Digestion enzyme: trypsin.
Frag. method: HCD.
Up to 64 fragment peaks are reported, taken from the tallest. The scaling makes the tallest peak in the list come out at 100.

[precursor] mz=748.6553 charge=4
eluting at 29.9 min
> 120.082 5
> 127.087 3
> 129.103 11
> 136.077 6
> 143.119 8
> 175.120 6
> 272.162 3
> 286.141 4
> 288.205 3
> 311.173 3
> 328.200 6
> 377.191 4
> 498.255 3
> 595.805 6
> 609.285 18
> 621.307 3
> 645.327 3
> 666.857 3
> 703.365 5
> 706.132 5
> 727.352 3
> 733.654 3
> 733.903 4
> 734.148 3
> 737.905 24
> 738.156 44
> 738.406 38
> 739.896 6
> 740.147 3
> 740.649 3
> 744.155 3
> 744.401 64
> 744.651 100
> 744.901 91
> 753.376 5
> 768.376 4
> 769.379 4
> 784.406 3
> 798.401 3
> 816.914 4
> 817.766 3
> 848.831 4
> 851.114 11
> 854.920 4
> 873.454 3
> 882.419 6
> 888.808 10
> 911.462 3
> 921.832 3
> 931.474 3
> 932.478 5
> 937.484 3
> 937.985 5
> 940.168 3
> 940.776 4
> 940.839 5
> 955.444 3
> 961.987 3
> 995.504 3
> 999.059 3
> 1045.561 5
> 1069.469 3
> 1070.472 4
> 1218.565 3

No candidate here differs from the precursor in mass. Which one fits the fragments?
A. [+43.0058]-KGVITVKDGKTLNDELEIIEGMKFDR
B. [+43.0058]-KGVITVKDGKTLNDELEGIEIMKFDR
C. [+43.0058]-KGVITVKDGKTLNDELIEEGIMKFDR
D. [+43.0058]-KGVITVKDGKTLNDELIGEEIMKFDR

The answer is A. Counting the matched b and y ions gives 17 for A, 11 for B, 14 for C and 11 for D.

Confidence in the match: 98%
Peak labels:
175.12 → y1
753.38 → y6
377.19 → y6++
882.42 → y7
995.50 → y8
498.26 → y8++
854.92 → y14++
911.46 → y15++
961.99 → y16++
703.37 → y18+++
784.41 → y20+++
851.11 → y22+++
888.81 → y23+++
921.83 → y24+++
940.84 → y25+++
328.20 → b3
999.06 → b18++
666.86 → y11-H2O++
311.17 → b3-NH3
744.16 → precursor-H2O++++
744.40 → precursor-NH3++++
120.08 → imm F
744.65 → precursor-NH3++++ isotope
744.90 → precursor-NH3++++ 2nd isotope